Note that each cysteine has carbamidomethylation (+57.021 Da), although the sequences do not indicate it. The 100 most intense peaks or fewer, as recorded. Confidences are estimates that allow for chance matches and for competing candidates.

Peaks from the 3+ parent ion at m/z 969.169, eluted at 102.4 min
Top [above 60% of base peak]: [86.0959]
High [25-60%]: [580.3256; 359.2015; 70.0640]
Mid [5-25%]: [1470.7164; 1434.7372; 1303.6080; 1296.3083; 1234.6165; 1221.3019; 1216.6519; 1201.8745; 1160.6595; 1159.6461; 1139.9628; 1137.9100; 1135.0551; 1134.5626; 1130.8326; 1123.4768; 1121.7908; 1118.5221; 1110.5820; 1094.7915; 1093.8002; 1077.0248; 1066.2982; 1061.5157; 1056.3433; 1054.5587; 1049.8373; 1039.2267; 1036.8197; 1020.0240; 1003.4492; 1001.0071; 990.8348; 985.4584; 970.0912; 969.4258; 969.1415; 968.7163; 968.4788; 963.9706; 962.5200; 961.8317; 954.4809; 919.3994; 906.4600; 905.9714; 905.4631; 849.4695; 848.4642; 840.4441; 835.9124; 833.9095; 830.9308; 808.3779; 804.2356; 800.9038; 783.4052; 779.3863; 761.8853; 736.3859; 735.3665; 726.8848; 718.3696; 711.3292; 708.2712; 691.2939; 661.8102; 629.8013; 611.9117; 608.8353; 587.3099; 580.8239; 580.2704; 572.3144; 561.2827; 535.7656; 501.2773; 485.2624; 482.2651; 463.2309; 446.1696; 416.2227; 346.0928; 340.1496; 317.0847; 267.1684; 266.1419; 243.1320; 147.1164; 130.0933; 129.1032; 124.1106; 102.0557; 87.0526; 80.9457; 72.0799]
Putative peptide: TSLDGLVSHFDSVISMGPTIIYNVPSR (fairly high)
PTMs: none | Calculated mass: 2904.4691 Da | Explained intensity: 32% | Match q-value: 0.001 | Observed mass: 2904.485 Da | Stretches of unproven order: T1-L6, V7-I14, S15-M16, P18-I20, N23-V24, P25-R27
Labelled peaks: y3 359.20, y5 572.31, y6 735.37, y7 848.46, y10 1159.65, y10²⁺ 580.33, y11 1216.65, y11²⁺ 608.84, y13 1434.74, b6 587.31, b14²⁺ 736.39, y7-NH3²⁺ 416.22, b19-H2O²⁺ 963.97, immonium P 70.06, immonium V 72.08, immonium L/I 86.10, y10²⁺ iso1 580.82, y7 iso1 849.47, y10 iso1 1160.66

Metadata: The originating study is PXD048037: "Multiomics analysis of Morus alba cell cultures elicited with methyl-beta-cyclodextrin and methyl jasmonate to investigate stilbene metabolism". Species: Morus alba. Sample details: material: suspension culture cells; extract: total protein, phenol extraction, tryptic digest; time: 24 h. Proteolysis: trypsin. Spectra were acquired by CID fragmentation; the instrument was 6550 iFunnel Q-TOF LC/MS.